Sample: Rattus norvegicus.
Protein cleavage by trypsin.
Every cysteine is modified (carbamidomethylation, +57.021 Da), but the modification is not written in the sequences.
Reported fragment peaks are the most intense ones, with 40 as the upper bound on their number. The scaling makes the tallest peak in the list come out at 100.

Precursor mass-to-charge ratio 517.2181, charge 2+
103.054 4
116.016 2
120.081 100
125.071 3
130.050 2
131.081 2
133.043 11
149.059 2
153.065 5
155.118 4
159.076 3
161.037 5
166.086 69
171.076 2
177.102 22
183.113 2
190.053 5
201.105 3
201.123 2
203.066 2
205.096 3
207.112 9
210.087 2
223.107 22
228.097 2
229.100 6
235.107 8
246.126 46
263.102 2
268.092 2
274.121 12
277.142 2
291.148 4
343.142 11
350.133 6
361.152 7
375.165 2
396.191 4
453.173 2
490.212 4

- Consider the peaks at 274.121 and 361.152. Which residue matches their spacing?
  Spacing 87.031 -> serine (S), residue mass 87.032.

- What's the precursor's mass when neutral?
  1032.422 Da, which is the difference m/z − 1.00728 multiplied by 2.

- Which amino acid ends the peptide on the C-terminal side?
  F, that is, phenylalanine.

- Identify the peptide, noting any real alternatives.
  #1 CISFDSTGF: 95%

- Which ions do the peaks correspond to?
  120.081 = immonium F, 131.081 = internal-TG-CO, 133.043 = a1, 159.076 = internal-TG, 166.086 = y1, 183.113 = internal-IS-H2O, 201.123 = internal-IS, 203.066 = internal-DS, 205.096 = y2-H2O, 207.112 = internal-SF-CO, 223.107 = y2, 235.107 = internal-SF, 246.126 = a2, 263.102 = internal-FD, 274.121 = b2, 343.142 = b3-H2O, 350.133 = internal-SFD, 361.152 = b3, 490.212 = b4-H2O

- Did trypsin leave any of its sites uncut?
  Zero missed sites.

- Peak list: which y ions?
  y1 and y2.

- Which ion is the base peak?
  m/z 120.081 is immonium F: the immonium ion of phenylalanine.